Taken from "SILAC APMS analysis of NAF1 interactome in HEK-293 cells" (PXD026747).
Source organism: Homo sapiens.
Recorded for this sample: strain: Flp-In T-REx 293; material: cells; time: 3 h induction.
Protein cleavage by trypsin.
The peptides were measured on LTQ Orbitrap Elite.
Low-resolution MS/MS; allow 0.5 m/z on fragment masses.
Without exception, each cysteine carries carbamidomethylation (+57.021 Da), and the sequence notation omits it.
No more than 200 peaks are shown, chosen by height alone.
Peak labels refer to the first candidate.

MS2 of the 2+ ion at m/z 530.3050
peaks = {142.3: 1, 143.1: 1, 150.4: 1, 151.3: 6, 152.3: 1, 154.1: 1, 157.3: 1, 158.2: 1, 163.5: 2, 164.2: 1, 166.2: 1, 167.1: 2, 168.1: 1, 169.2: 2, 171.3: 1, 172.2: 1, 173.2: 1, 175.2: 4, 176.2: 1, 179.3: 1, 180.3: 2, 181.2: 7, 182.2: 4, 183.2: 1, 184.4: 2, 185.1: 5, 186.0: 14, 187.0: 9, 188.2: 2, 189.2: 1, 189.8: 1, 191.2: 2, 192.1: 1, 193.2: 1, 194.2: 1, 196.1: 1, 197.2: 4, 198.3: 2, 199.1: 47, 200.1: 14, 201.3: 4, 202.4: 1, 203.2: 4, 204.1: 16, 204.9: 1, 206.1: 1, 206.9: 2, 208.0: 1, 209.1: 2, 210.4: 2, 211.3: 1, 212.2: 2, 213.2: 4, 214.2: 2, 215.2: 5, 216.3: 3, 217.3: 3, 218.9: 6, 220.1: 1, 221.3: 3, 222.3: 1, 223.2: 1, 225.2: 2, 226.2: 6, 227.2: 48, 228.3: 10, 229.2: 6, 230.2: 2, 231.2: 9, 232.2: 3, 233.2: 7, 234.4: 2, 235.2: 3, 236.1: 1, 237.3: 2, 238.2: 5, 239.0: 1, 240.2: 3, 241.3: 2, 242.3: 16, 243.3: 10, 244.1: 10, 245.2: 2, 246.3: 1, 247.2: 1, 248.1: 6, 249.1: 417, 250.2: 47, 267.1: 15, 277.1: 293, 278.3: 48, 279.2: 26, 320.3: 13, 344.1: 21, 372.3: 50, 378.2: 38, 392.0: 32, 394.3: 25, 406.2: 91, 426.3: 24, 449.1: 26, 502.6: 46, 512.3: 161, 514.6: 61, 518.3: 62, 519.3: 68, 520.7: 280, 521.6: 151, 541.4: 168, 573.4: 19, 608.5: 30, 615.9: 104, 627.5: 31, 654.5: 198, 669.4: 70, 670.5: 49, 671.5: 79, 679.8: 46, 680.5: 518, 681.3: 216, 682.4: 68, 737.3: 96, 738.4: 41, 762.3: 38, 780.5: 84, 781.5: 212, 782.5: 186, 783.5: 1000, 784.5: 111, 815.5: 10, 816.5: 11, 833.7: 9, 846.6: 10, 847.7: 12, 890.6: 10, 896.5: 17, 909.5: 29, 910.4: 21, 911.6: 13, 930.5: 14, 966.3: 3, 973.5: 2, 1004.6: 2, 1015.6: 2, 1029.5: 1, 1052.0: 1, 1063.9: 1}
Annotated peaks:
y2 +QK[+4.0251] 279.2
y4 +YV 541.4
y5 +I 654.5
y6 +E 783.5
b2 +YI 277.1
b3 +E 406.2
b4 +I 519.3
b5 +Y 682.4
b6 +V 781.5
b7 +Q 909.5
a2 249.1
y6 isotope 784.5
b7 isotope 910.4
Call: YIEIYVQK[+4.0251]
Confidence: 99%
Next best: none
Modifications: a SILAC label on K8 | Molecular formula: C51H74[2H]4N10O14 | Calculated mass: 1058.5950 Da | Error: +0.4 ppm | Intensity explained: 46% | Observed mass: 1058.595 Da | Residues whose order the peaks leave open: Y1-I2